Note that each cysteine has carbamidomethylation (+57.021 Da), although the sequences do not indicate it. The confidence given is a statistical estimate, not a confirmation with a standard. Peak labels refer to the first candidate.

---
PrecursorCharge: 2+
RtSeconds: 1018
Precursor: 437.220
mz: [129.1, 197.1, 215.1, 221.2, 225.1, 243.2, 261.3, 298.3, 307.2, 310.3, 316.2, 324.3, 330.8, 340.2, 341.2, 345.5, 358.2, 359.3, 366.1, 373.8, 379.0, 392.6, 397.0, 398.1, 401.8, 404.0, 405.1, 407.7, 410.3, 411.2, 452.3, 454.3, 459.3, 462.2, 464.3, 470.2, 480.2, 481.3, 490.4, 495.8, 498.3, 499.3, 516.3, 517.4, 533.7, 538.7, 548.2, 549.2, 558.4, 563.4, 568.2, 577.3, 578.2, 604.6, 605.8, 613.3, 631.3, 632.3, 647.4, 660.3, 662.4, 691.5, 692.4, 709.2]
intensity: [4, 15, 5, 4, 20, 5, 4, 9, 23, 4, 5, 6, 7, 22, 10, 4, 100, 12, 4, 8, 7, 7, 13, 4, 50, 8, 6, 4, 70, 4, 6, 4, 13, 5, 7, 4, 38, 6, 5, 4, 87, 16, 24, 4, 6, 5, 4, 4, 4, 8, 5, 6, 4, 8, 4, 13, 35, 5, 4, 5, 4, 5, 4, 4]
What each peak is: 129.1: y1-18, 215.1: a2, 225.1: b2-18, 261.3: y2, 307.2: y6-18^2+, 340.2: b3-18 or y3-18, 358.2: y3 or b3, 459.3: y4, 498.3: b5-18, 516.3: y5 or b5, 613.3: b6, 631.3: y6, 632.3: y6 13C
ID: ELDGTPNK
Probability correct: 0.98
Molecular formula: C36H60N10O15
Calculated mass: 872.4240 Da
Bonds covered: 3 of 7
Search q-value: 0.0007
From protein: phosphopyruvate hydratase (eno02, Q9LEK7)
Position in protein: 96-103
Neutral mass: 872.425 Da

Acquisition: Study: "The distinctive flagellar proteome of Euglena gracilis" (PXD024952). Material from Euglena gracilis was analysed. Conditions of this sample: strain: Z1; medium: Hutner's medium; material: flagellar fraction. Digestion protease: trypsin. Mass spectrometer: LTQ Orbitrap Velos. Fragmentation method: CID. Fragment masses are of low resolution, good to about 0.5 m/z.